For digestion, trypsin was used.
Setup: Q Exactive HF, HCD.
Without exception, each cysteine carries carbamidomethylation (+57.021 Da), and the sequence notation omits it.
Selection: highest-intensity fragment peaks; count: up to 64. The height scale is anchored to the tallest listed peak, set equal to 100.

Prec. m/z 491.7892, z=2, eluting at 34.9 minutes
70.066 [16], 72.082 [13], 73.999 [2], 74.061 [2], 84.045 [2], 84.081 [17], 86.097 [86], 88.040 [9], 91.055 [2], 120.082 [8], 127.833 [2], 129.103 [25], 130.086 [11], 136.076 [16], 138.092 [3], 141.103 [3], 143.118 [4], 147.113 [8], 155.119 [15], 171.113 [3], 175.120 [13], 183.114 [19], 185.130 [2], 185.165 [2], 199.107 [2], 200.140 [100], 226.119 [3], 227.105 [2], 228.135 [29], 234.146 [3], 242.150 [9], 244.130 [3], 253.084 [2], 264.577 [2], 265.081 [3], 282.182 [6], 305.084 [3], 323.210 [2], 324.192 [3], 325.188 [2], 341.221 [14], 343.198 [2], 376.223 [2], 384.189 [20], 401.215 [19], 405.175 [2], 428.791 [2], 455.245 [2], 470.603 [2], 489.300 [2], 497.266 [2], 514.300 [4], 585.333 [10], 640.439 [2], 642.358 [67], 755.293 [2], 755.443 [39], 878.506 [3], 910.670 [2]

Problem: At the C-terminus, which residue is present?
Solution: Residue: arginine (R).

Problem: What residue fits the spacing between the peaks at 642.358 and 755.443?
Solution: The peaks are 113.085 apart, matching leucine or isoleucine (L/I) with residue mass 113.084.

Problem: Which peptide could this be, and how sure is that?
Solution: NLLGAIPER
Conf.: 99%

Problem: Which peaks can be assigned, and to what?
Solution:
70.07,imm(P)
84.05,imm(E-H2O)
86.10,imm(L/I)
143.12,int(LG-CO)
171.11,int(LG)
175.12,y1
185.13,int(AI)
199.11,int(PE-CO)
200.14,a2
227.11,int(PE)
228.14,b2
242.15,int(LGA)
282.18,int(AIP)
323.21,b3-H2O
324.19,b3-NH3
341.22,b3
384.19,y3-NH3
401.22,y3
514.30,y4
585.33,y5
642.36,y6
755.44,y7